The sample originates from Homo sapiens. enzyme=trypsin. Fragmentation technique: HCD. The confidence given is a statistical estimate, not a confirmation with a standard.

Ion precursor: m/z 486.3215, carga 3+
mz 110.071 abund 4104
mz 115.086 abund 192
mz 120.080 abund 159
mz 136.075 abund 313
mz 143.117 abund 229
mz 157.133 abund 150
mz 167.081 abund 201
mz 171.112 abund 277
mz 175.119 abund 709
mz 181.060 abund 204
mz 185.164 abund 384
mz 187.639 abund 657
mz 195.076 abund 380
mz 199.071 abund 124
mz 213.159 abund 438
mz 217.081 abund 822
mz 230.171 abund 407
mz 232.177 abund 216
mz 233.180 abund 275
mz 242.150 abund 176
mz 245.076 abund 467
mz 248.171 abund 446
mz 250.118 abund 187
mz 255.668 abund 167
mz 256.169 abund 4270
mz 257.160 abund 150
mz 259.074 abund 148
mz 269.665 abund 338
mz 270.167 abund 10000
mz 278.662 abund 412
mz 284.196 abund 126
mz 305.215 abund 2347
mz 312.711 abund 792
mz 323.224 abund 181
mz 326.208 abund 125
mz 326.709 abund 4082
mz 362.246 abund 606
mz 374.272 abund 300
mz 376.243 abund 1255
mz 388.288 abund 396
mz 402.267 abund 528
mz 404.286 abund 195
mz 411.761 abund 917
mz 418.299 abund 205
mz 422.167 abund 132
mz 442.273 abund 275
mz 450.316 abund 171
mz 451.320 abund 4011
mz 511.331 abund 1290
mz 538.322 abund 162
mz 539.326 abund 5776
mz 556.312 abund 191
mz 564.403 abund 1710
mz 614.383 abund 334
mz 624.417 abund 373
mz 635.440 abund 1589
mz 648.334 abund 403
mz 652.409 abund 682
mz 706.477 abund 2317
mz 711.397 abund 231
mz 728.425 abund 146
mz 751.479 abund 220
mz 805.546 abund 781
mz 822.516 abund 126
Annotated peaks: 451.320 is y1 +K[TMTpro] | 564.403 is y2 +L | 635.440 is y3 +A | 706.477 is y4 +A | 805.546 is y5 +V | 402.267 is b1 +[TMTpro]-P | 539.326 is b2 +H | 270.167 is b2^2 | 652.409 is b3 +L | 326.709 is b3^2 | 751.479 is b4 +V | 376.243 is b4^2 | 822.516 is b5 +A | 411.761 is b5^2 | 374.272 is a1 | 511.331 is a2 | 624.417 is a3 | 143.117 is int(VA-CO) | 171.112 is int(VA) | 185.164 is int(LV-CO) | 213.159 is int(LV) | 242.150 is int(VAA) | 284.196 is int(LVA) | 110.071 is imm. H | 305.215 is cleaved tag
Best match: [TMTpro]-PHLVAALK[TMTpro] (99%)
Modifications: a TMTpro tag on the N-terminus and a TMTpro tag on K8; Elemental formula: C56[13C]14H119N13[15N]4O15; Precursor error: +0.3 ppm; Intensity explained: 73%; Backbone bonds with an ion: 7 of 7; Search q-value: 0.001; Precursor neutral mass: 1455.943 Da; Order not shown by the fragments: none